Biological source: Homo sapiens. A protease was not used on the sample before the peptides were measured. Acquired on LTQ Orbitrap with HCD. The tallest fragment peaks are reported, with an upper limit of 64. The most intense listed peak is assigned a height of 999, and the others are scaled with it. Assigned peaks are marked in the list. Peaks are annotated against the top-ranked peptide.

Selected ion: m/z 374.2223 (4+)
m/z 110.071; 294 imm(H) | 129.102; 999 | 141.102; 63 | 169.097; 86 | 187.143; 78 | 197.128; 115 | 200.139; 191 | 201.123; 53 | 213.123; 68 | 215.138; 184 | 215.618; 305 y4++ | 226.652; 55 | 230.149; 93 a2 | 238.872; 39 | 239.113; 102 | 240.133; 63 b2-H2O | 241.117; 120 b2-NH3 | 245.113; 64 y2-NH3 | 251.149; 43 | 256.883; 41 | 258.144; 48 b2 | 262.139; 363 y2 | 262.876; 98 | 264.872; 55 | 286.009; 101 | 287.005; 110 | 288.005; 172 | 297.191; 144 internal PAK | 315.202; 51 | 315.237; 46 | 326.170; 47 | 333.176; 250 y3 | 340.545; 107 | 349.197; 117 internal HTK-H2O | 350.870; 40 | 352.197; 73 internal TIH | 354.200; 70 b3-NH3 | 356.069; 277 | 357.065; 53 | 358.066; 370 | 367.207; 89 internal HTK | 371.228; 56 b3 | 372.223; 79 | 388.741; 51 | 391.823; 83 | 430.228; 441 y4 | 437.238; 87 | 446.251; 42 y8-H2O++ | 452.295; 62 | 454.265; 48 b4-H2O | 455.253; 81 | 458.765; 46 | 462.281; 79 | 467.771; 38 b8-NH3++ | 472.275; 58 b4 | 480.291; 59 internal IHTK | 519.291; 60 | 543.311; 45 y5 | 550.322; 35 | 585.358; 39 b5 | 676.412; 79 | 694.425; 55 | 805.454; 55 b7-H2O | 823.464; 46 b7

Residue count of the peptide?
Residue count: 13.

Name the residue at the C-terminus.
D (aspartate).

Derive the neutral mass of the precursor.
Mass (neutral) 1492.860 Da, computed as (m/z − 1.00728) × 4.

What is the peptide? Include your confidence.
KEITIHTKLPAKD (confidence 99%)

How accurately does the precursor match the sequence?
The calculated m/z equals 374.2226; accordingly, the error equals -0.8 ppm.

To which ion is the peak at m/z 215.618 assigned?
mz=215.618; ion=y4++; description=the last 4 residues (PAKD), charge 2+

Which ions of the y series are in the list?
y2, y3, y4 and y5.